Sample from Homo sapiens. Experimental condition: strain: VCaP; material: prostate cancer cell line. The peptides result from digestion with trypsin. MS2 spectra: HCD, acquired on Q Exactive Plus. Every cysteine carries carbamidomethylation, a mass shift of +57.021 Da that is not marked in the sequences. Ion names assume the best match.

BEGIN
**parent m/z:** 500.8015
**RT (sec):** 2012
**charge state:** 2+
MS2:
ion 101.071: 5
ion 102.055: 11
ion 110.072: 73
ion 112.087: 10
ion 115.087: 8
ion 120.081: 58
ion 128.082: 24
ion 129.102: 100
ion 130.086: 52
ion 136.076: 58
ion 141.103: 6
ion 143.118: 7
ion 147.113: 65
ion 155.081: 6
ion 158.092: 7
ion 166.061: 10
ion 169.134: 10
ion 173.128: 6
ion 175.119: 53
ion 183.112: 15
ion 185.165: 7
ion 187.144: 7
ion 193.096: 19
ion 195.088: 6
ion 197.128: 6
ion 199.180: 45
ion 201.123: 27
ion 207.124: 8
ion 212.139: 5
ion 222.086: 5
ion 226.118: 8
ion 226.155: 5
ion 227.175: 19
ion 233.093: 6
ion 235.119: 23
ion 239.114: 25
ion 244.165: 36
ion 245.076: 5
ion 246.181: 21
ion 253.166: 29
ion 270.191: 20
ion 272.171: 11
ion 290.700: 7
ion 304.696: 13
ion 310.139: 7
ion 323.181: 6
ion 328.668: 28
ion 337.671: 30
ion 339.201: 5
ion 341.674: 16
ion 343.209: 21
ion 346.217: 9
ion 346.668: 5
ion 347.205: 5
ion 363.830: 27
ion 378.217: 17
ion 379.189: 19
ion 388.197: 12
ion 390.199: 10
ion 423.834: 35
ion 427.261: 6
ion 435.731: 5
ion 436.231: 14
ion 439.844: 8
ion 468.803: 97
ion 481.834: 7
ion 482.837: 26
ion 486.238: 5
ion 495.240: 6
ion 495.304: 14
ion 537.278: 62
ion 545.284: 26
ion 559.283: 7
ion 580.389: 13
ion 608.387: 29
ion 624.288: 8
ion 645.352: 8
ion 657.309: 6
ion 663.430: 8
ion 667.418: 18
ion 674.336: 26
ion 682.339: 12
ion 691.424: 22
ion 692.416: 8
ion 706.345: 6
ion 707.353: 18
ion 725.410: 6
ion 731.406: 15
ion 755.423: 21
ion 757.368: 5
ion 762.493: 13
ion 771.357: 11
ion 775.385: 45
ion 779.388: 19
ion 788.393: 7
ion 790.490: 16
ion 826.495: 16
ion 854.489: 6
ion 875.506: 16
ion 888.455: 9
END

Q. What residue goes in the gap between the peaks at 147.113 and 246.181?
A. Taking the difference yields 99.068, in agreement with valine (V), residue mass 99.068.

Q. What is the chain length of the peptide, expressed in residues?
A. 8 residues.

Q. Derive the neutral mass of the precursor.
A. Applying (m/z − 1.00728) × 2 yields 999.588 Da.

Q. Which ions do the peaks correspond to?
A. 147.113 y1+ +K, 246.181 y2+ +V, 731.406 y6+, 270.191 b2+ +IR, 495.304 b4+ +PQ, 608.387 b5+ +L, 304.696 b5++, 755.423 b6+ +M[Oxidation], 378.217 b6++, 854.489 b7+ +V, 129.102 y1-H2O+, 130.086 y1-NH3+, 253.166 b2-NH3+, 691.424 b6-CH4SO+, 790.490 b7-CH4SO+, 580.389 a5+, 826.495 a7+, 468.803 precursor-CH4SO++, 101.071 Q immonium, 112.087 R-NH3 immonium

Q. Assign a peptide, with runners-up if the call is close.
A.
1. IRPQLM[Oxidation]VK (confidence 0.99)
Likely interfering peptide: LLTHTFNR (2+, m/z 501.28): 175.119 y1+, 227.175 b2+, 436.231 y3+, 537.278 y4+, 674.336 y5+, 775.385 y6+